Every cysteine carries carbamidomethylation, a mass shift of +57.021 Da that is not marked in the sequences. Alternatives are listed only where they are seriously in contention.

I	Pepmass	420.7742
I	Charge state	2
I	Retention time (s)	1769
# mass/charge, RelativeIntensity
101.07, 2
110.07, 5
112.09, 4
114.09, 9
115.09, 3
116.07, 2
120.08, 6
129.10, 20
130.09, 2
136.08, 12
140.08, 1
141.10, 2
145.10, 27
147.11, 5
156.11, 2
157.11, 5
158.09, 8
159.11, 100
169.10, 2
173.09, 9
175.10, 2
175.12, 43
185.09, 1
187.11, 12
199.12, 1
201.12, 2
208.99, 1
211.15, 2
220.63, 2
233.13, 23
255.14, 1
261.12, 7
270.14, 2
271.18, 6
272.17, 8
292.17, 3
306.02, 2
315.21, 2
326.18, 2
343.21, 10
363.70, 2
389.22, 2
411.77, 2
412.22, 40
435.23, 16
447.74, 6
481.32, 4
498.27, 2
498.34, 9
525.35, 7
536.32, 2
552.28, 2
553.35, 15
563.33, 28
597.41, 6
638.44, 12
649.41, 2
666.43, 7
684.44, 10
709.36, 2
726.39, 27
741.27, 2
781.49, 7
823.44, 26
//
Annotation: 175.12 y1, 553.35 b5, 638.44 a6, 343.21 b3, 684.44 y6, 498.34 y4, 158.09 y1-NH3, 525.35 a5, 666.43 b6, 271.18 y2-NH3, 597.41 y5, 157.11 y1-H2O, 112.09 immonium R-NH3, 481.32 y4-NH3, 220.63 b4(2+), 649.41 b6-NH3, 326.18 b3-NH3, 536.32 b5-NH3, 411.77 parent-H2O(2+), 315.21 a3
Plausible peptides:
* RSVPLLR (99%)
PTMs: none | Chemical formula: C37H69N13O9 | Error: -0.3 ppm | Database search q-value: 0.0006 | Organism: Homo sapiens | Observed mass: 839.534 Da

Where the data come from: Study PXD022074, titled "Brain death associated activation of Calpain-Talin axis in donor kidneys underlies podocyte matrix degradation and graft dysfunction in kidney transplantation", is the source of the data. Source organism: Homo sapiens. Sample conditions: run type: fraction series; material: kidney cortex biopsy, pooled; fraction: gel slice 12. The digesting enzyme was trypsin. Analysis was carried out on Q Exactive HF.